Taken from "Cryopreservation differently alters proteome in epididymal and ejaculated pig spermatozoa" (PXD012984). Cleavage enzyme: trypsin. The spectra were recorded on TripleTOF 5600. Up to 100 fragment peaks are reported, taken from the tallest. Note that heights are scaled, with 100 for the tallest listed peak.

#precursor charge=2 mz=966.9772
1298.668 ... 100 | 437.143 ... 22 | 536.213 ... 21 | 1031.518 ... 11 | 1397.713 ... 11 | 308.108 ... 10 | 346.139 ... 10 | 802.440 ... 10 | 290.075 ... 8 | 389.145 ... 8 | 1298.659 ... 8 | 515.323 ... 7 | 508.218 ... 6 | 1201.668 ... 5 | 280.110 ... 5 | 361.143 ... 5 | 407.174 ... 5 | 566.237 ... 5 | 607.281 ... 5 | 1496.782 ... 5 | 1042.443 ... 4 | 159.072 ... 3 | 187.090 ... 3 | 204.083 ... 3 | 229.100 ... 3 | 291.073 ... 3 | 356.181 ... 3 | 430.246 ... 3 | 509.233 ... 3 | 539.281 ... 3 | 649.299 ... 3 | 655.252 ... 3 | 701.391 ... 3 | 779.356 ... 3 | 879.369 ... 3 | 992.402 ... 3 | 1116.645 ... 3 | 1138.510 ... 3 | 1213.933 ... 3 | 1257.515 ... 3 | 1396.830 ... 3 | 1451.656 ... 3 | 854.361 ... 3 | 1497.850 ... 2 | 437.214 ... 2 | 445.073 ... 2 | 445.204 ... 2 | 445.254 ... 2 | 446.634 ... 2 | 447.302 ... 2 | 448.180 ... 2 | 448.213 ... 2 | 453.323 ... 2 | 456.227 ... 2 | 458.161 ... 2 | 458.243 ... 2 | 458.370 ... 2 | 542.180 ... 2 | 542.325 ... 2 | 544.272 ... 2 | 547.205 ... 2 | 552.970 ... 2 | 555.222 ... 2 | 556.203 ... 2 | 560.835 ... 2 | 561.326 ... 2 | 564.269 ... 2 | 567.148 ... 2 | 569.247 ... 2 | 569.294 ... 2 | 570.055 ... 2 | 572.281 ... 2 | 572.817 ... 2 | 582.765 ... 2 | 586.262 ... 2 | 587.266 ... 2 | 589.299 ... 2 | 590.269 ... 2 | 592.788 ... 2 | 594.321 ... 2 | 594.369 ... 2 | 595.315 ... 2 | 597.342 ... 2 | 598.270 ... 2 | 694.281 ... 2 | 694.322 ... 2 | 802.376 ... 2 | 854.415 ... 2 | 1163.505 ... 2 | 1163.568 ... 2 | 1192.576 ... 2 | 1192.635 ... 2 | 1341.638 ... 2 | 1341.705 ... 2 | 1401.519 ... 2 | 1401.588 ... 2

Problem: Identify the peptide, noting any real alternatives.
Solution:
- FC(cam)EVVPGLNDTADNLLR - high

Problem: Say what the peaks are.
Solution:
280.110,a2
308.108,b2
389.145,internal C(cam)EV
437.143,b3
508.218,a4
515.323,y4
536.213,b4
592.788,y11-NH3²⁺
701.391,y6
802.440,y7
1031.518,y9
1298.668,y12
1397.713,y13
1401.588,b13-NH3
1496.782,y14

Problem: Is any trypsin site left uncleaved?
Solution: No.